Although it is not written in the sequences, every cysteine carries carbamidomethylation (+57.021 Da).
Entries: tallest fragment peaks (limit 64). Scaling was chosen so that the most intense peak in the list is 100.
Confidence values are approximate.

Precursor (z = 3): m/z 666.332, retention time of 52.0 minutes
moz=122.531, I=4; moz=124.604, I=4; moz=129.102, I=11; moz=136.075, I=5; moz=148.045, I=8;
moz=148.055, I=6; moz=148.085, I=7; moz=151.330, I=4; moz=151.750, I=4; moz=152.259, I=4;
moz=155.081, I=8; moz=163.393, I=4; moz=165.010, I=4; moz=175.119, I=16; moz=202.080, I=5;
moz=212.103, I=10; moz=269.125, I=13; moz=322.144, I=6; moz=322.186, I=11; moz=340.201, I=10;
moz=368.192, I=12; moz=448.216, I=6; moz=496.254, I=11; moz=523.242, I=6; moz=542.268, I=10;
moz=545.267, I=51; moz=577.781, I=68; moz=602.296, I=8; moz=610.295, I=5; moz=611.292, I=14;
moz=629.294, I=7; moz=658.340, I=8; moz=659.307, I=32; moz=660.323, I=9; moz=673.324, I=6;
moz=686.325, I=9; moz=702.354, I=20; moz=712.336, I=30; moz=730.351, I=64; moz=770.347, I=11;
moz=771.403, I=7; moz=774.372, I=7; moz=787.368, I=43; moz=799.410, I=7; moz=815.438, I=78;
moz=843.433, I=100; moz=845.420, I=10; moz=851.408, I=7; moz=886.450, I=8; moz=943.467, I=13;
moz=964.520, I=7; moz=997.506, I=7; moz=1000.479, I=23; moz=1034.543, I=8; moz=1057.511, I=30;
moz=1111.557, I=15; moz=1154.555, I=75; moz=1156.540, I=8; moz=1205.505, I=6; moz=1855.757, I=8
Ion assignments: 155.08 internal PG | 175.12 y1 | 212.10 internal NP | 269.13 internal PGGG | 368.19 internal PGGGV | 448.22 y4 | 496.25 internal PGGGVQ | 542.27 b5 | 545.27 y5 | 577.78 y12++ | 611.29 b6-H2O | 629.29 b6 | 659.31 y6 | 660.32 prec-H2O+++ | 702.35 a7 | 712.34 b7-H2O | 730.35 b7 | 770.35 y7-NH3 | 787.37 y7 | 815.44 a8 | 843.43 b8 | 845.42 b18-H2O++ | 886.45 y8 | 943.47 y9 | 997.51 b10 | 1000.48 y10 | 1057.51 y11 | 1111.56 b12 | 1154.56 y12
Best candidate: RNPSSSTLPGGGVQNPSADR
Match confidence: very high, 99%
Modifications: none
Formula: C80H133N29O31
Theoretical neutral mass: 1995.9722 Da
Matched intensity: 80%
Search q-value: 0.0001
From protein: ADP-ribosylation factor-binding protein GGA2 (GGA2, Q9UJY4)
Location: 397-416
Species: Homo sapiens
Neutral mass: 1995.974 Da

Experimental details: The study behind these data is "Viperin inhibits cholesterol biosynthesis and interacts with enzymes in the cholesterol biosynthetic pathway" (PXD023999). The sample originates from Homo sapiens. Sample conditions: strain: HEK293T; material: cells; genotype: 3x-FLAG-viperin overexpression; treatment: anti-FLAG pull-down; extract: anti-FLAG immunoprecipitation. The protein sample was treated with trypsin for digestion. Fragmentation: HCD; instrument: Orbitrap Fusion.